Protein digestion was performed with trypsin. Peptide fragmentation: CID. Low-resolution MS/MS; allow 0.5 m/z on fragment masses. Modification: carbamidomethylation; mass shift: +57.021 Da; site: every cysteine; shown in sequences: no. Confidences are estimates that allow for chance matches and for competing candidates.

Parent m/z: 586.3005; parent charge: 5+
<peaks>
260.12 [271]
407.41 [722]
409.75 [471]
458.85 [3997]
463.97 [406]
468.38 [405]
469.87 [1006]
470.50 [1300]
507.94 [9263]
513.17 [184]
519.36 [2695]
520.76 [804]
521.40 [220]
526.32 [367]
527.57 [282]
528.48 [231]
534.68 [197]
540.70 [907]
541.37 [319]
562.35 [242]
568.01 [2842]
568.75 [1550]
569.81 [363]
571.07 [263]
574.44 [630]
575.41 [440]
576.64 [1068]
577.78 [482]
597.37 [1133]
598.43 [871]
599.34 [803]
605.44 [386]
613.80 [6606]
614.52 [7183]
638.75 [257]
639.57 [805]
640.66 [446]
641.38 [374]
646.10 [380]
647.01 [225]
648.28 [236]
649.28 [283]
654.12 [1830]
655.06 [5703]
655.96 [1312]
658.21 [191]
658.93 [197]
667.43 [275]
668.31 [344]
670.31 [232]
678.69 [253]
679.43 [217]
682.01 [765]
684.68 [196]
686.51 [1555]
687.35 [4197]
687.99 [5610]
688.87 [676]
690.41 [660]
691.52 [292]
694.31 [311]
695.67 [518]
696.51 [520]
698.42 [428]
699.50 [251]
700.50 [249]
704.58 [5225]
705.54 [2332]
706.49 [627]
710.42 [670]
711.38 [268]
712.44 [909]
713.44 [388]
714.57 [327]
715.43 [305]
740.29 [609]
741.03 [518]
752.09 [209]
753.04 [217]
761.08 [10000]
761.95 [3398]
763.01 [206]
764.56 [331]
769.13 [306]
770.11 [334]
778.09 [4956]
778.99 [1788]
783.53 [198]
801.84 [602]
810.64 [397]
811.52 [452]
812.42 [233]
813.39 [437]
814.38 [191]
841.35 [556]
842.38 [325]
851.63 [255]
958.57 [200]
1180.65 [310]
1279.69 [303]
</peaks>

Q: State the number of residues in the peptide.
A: Peptide length = 25 residues.

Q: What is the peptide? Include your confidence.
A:
- ADEPLAIMKPEIVFFGENLPEQFHR (prob. 99%)

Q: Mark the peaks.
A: y12 3+ at 507.94, y8 2+ at 520.76, b5 at 526.32, y13 3+ at 540.70, b6 at 597.37, y10 2+ at 613.80, b12 2+ at 655.06, y11 2+ at 687.35, b13 2+ at 704.58, b7 at 710.42, b7 isotope at 711.38, y12 2+ at 761.08, b14 2+ at 778.09, y13 2+ at 810.64, y6 at 813.39, y6 isotope at 814.38, b8 at 841.35, b8 isotope at 842.38, b15 2+ at 851.63